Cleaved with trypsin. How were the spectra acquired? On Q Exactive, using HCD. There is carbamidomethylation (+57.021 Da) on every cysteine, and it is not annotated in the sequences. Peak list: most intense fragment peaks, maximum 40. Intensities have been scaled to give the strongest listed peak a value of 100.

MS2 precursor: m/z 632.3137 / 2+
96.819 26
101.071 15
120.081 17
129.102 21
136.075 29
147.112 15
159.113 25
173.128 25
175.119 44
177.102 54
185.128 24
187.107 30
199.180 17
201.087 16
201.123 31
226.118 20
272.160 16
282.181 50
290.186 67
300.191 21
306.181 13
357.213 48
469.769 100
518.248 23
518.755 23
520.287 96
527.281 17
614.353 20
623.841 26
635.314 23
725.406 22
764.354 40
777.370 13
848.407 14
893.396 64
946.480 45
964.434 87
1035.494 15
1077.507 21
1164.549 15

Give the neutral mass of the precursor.
The expression (m/z − 1.00728) × 2 evaluates to 1262.613 Da.

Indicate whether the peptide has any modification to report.
No, nothing to report.

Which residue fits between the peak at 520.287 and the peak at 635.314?
The gap equals 115.027 and corresponds to aspartate (D), which has a residue mass of 115.027.

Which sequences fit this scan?
- VSLAEEDPTFR, probability 99%

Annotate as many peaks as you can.
520.29,y4
964.43,y8
893.40,y7
282.18,b3-18
175.12,y1
764.35,y6
201.12,int SL
187.11,b2
173.13,int SL-28
159.11,a2
185.13,int LA
635.31,y5
300.19,b3
120.08,imm. F
201.09,int AE
272.16,int SLA
1164.55,y10

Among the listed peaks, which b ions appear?
b2 and b3.

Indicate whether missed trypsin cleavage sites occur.
None present.

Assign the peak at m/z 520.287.
mz=520.287; ion=y4; description=the last 4 residues (PTFR), charge 1+

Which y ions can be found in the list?
y1, y4, y5, y6, y7, y8 and y10.